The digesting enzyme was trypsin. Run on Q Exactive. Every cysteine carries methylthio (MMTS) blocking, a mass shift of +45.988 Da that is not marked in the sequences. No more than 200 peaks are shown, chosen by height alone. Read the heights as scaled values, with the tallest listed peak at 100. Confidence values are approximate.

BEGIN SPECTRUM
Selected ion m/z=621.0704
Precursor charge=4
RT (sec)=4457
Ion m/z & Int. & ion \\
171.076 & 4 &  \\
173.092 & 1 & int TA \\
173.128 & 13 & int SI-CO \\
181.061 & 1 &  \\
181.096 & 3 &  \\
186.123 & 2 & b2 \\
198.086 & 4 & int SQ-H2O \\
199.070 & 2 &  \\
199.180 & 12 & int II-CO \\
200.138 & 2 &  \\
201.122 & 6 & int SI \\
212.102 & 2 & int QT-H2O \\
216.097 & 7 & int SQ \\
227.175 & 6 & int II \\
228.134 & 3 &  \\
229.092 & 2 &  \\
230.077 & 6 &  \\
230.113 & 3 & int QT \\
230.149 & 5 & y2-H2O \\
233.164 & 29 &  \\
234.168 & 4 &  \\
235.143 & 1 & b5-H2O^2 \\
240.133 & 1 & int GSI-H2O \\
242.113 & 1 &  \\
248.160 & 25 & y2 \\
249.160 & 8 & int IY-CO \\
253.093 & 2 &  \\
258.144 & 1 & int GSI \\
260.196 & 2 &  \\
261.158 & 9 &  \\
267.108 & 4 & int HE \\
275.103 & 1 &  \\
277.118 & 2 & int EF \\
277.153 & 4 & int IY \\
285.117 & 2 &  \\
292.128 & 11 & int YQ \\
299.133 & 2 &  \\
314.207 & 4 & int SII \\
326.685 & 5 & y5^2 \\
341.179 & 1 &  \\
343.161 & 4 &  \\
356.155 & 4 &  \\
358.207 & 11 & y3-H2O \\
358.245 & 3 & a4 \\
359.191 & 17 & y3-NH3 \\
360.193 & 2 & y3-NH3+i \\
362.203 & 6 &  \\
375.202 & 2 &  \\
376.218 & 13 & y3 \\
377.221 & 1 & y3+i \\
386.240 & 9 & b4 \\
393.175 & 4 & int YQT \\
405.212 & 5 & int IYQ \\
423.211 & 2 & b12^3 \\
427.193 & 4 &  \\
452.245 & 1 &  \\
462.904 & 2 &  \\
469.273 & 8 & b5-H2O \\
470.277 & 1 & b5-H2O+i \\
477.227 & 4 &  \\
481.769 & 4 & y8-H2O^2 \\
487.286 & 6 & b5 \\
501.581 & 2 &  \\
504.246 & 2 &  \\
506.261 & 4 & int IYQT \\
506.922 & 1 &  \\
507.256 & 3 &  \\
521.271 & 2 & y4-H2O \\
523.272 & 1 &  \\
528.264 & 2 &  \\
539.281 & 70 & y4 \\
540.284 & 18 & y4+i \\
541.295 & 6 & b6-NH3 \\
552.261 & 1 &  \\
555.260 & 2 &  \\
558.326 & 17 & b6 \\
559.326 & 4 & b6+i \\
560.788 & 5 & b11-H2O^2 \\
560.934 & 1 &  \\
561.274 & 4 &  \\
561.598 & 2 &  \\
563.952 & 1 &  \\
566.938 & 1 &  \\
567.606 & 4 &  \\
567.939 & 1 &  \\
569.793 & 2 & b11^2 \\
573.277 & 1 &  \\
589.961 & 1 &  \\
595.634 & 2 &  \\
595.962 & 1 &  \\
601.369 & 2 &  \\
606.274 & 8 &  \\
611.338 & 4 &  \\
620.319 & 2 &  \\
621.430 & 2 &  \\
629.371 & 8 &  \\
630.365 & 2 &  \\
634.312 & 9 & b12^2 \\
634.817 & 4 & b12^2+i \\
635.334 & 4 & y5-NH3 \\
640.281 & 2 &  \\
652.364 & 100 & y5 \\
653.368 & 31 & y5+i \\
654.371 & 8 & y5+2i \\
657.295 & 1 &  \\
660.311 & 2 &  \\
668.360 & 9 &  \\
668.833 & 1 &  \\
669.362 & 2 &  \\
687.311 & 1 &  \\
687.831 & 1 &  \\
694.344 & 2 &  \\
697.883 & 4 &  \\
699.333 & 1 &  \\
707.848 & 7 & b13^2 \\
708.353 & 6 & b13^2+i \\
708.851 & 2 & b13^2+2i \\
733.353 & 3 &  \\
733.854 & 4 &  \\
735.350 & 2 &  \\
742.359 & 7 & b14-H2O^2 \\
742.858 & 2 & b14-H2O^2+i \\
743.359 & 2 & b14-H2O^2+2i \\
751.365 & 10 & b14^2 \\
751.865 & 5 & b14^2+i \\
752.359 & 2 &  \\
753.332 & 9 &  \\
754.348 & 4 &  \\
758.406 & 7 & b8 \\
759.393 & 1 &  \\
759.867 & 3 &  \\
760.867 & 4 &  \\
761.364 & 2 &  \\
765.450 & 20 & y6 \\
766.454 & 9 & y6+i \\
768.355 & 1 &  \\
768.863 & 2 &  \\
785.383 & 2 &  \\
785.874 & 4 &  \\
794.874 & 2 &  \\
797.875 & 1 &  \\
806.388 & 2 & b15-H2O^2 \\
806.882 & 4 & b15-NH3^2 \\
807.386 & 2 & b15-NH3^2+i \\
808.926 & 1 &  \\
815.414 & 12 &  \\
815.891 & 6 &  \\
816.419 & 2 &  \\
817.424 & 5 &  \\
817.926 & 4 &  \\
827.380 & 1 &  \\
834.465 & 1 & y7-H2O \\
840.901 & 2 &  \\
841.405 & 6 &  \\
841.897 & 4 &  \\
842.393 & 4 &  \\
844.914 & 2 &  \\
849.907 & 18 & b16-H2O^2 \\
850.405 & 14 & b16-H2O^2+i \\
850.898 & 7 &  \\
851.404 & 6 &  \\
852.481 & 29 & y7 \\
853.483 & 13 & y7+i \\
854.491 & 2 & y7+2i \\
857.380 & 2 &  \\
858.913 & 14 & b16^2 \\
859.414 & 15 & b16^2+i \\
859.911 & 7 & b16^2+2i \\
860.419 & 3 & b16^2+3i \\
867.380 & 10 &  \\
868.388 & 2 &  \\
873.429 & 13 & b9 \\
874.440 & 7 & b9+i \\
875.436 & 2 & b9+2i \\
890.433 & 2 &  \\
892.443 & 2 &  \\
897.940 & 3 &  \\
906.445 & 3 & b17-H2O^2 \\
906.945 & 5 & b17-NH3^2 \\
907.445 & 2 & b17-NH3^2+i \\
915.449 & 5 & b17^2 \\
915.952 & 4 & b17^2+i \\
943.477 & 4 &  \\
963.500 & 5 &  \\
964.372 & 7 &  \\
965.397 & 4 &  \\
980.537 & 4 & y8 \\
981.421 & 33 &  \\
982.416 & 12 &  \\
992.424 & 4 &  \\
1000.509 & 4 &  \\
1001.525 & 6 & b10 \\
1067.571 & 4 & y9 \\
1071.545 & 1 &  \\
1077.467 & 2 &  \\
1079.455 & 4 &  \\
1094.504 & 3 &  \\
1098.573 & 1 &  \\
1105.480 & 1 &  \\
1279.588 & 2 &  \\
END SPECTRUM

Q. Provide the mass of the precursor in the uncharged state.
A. First m/z − 1.00728, then × 4: 2480.252 Da.

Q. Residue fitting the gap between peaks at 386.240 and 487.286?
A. The distance between the peaks is 101.046, which fits the residue mass of threonine (T), 101.048.

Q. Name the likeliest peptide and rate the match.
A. KGSITAAEDKHEFSQSIIYQTK
Match confidence: confident, 99%

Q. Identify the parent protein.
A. Pleiotropic ABC efflux transporter of multiple drugs (PDR5, P33302), residues 1168 to 1189.

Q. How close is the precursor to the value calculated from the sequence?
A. m/z (calc) = 621.0710; error = -0.9 ppm.